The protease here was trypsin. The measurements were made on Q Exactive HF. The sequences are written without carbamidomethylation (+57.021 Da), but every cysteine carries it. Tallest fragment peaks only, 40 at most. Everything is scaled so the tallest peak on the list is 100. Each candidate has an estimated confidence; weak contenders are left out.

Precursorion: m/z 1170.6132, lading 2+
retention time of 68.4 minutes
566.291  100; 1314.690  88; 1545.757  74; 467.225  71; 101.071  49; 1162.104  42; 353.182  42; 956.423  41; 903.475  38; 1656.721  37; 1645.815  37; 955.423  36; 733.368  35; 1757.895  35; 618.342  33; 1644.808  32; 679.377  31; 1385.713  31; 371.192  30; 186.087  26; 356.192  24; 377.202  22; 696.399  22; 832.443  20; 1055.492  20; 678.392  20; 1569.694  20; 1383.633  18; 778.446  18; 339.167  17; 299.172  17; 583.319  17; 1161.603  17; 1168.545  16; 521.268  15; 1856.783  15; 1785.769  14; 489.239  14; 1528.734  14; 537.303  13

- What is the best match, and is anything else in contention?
  1. QGLGQVLVCAPSNIAVDQLTEK, 99%

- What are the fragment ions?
  101.071 is a1, 186.087 is b2, 299.172 is b3, 339.167 is b4-NH3, 356.192 is b4, 377.202 is y3, 467.225 is b5-NH3, 566.291 is b6-NH3, 583.319 is b6, 618.342 is y5, 678.392 is b7-H2O, 679.377 is b7-NH3, 696.399 is b7, 733.368 is y6, 778.446 is b8-NH3, 832.443 is y7, 903.475 is y8, 1161.603 is precursor-H2O²⁺, 1162.104 is precursor-NH3²⁺, 1314.690 is y12, 1385.713 is y13, 1528.734 is y14-NH3, 1545.757 is y14, 1644.808 is y15, 1645.815 is y15 13C, 1757.895 is y16

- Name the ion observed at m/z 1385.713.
  m/z 1385.713 is y13: the last 13 residues (APSNIAVDQLTEK), charge 1+.